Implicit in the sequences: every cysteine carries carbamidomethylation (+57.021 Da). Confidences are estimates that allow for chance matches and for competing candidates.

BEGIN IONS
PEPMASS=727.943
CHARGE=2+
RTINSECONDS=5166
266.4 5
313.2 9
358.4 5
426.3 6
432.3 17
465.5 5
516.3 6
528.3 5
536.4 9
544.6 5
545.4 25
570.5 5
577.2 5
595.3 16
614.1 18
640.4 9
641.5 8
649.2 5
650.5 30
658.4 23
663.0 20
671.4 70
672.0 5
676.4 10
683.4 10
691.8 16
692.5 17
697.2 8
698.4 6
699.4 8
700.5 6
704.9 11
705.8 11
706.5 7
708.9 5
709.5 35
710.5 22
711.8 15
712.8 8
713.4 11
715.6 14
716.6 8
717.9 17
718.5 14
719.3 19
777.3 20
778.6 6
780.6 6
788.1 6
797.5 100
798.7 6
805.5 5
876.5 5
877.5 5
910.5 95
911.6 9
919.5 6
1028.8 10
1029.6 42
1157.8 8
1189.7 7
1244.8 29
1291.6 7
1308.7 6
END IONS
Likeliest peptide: not identified
Measured neutral mass: 1453.871 Da

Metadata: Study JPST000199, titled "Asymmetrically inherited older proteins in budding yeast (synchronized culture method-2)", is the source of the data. Source organism: Saccharomyces cerevisiae. The study seeks yeast proteins whose older copies are preferentially retained by mother cells at division, which may contribute to replicative aging. Virgin G1 cells were grown through one synchronized cycle while newly synthesized proteins were labelled with stable-isotope amino acids; mother and daughter cells were then separated and their proteomes analysed in three datasets, each fractionated. Experimental condition: run type: fraction series; material: mother cells; time: one synchronized cell cycle from virgin G1 cells; fraction: 23. Cleavage enzyme: trypsin. The peptides were measured on LTQ Orbitrap. Fragment tolerance: 0.5 m/z.